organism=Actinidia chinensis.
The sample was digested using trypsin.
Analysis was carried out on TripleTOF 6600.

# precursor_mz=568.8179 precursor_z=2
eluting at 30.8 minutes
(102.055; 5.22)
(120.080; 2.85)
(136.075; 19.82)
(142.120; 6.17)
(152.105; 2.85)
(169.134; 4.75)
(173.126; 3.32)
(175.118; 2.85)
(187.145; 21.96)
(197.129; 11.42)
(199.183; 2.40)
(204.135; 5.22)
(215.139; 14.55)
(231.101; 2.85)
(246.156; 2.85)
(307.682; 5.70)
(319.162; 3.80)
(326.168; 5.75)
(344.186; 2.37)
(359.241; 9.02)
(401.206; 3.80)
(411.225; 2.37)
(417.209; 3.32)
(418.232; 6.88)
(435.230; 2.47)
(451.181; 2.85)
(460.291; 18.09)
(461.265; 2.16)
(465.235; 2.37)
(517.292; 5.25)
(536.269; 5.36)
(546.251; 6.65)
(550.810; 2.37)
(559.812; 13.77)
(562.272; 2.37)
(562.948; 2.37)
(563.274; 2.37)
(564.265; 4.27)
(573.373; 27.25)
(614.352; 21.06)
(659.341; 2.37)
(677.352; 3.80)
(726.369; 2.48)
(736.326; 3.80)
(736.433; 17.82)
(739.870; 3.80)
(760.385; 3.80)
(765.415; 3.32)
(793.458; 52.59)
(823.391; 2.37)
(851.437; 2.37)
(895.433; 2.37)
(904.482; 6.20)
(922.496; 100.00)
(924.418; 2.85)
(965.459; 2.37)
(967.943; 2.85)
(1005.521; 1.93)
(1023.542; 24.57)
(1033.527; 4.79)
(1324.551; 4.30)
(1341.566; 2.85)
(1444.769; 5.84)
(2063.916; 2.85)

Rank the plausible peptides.
LTEGYLTLAR
How sure: 99%

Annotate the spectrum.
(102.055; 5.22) imm(E)
(120.080; 2.85) ?
(136.075; 19.82) imm(Y)
(142.120; 6.17) ?
(152.105; 2.85) ?
(169.134; 4.75) ?
(173.126; 3.32) ?
(175.118; 2.85) y1
(187.145; 21.96) a2
(197.129; 11.42) b2-H2O
(199.183; 2.40) ?
(204.135; 5.22) ?
(215.139; 14.55) b2
(231.101; 2.85) ?
(246.156; 2.85) y2
(307.682; 5.70) ?
(319.162; 3.80) ?
(326.168; 5.75) b3-H2O
(344.186; 2.37) b3
(359.241; 9.02) y3
(401.206; 3.80) b4
(411.225; 2.37) ?
(417.209; 3.32) ?
(418.232; 6.88) ?
(435.230; 2.47) ?
(451.181; 2.85) internal TEGY
(460.291; 18.09) y4
(461.265; 2.16) ?
(465.235; 2.37) ?
(517.292; 5.25) ?
(536.269; 5.36) a5
(546.251; 6.65) b5-H2O
(550.810; 2.37) ?
(559.812; 13.77) precursor-H2O 2+
(562.272; 2.37) ?
(562.948; 2.37) ?
(563.274; 2.37) ?
(564.265; 4.27) b5
(573.373; 27.25) y5
(614.352; 21.06) ?
(659.341; 2.37) b6-H2O
(677.352; 3.80) b6
(726.369; 2.48) ?
(736.326; 3.80) ?
(736.433; 17.82) y6
(739.870; 3.80) ?
(760.385; 3.80) b7-H2O
(765.415; 3.32) ?
(793.458; 52.59) y7
(823.391; 2.37) ?
(851.437; 2.37) ?
(895.433; 2.37) ?
(904.482; 6.20) y8-H2O
(922.496; 100.00) y8
(924.418; 2.85) ?
(965.459; 2.37) ?
(967.943; 2.85) ?
(1005.521; 1.93) y9-H2O
(1023.542; 24.57) y9
(1033.527; 4.79) ?
(1324.551; 4.30) ?
(1341.566; 2.85) ?
(1444.769; 5.84) ?
(2063.916; 2.85) ?